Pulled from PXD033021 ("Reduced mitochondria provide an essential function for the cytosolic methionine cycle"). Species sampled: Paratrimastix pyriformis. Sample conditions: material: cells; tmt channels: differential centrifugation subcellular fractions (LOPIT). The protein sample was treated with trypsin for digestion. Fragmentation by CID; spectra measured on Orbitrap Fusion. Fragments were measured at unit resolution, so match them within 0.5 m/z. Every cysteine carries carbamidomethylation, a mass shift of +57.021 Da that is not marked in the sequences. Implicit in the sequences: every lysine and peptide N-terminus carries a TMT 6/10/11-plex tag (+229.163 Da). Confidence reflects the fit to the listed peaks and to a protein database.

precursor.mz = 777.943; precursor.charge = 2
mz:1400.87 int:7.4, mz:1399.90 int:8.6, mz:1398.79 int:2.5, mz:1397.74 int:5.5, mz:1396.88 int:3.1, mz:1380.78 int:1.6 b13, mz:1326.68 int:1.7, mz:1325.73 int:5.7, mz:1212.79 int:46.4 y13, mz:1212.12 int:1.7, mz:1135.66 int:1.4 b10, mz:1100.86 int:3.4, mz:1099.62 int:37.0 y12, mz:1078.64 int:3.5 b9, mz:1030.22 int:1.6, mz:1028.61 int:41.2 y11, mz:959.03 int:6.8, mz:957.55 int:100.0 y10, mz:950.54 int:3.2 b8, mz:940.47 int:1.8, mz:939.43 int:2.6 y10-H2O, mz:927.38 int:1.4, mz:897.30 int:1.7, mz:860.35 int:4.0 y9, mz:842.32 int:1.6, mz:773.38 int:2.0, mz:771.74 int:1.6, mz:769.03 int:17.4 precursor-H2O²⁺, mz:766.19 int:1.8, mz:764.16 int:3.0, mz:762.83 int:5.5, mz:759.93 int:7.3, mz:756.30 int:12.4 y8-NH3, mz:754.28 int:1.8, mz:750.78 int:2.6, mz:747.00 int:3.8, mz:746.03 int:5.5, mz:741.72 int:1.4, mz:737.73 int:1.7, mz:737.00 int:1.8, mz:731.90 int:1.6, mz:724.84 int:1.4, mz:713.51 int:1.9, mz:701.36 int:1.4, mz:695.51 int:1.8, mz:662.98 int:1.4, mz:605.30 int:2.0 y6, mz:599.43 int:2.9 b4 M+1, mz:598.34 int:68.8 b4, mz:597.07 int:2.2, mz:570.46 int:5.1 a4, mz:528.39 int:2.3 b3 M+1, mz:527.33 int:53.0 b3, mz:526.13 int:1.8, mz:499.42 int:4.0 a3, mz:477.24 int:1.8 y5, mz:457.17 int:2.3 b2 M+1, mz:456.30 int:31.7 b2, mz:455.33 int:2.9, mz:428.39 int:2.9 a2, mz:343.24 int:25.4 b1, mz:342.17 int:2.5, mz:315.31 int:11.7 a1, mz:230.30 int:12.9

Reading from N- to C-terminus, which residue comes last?
Arginine, R.

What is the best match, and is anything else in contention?
ILAAPSPAQGTSGR - confident

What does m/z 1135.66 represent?
m/z 1135.66 is identified as b10, representing the first 10 residues (ILAAPSPAQG), charge 1+.

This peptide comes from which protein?
Nucleolar 27S pre-rRNA processing Urb2/Npa2 C-terminal domain-containing protein (PAPYR_2978, A0ABQ8USQ2), residues 1002 to 1015.

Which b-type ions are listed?
b1, b2, b3, b4, b8, b9, b10 and b13.

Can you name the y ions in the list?
y5, y6, y9, y10, y11, y12 and y13.